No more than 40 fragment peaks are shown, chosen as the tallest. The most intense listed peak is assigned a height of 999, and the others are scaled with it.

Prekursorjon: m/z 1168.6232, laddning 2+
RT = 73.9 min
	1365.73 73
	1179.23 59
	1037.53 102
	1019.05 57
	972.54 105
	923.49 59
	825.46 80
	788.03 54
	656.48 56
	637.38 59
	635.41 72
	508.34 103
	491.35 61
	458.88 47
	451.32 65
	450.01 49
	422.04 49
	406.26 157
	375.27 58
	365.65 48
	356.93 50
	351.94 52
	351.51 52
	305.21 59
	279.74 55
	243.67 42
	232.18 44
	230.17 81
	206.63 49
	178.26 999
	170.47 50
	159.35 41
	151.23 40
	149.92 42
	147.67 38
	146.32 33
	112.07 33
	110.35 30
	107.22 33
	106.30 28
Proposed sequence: [TMTpro]-TIGSMENVEVFTSEGK[TMTpro]
Reliability: high
Other candidates: none in contention
Calculated mass: 2335.2227 Da | Error: +3.9 ppm | Matched intensity: 26% | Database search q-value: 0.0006 | Species: Mus musculus
What each peak is:
	1365.73 73 ?
	1179.23 59 ?
	1037.53 102 b7+
	1019.05 57 ?
	972.54 105 y6+
	923.49 59 b6+
	825.46 80 y5+
	788.03 54 ?
	656.48 56 ?
	637.38 59 y3+
	635.41 72 ?
	508.34 103 y2+
	491.35 61 a2+
	458.88 47 ?
	451.32 65 y1+
	450.01 49 ?
	422.04 49 ?
	406.26 157 b1+
	375.27 58 ?
	365.65 48 ?
	356.93 50 ?
	351.94 52 ?
	351.51 52 ?
	305.21 59 cleaved tag
	279.74 55 ?
	243.67 42 ?
	232.18 44 ?
	230.17 81 ?
	206.63 49 ?
	178.26 999 ?
	170.47 50 ?
	159.35 41 ?
	151.23 40 ?
	149.92 42 ?
	147.67 38 ?
	146.32 33 ?
	112.07 33 ?
	110.35 30 ?
	107.22 33 ?
	106.30 28 ?

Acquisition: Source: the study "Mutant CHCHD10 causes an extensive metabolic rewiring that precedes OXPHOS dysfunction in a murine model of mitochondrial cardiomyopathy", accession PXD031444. Sample: Mus musculus. Experimental condition: material: heart. Digestion enzyme: trypsin. Mass spectrometer: Orbitrap Fusion Lumos. Fragmentation method: HCD.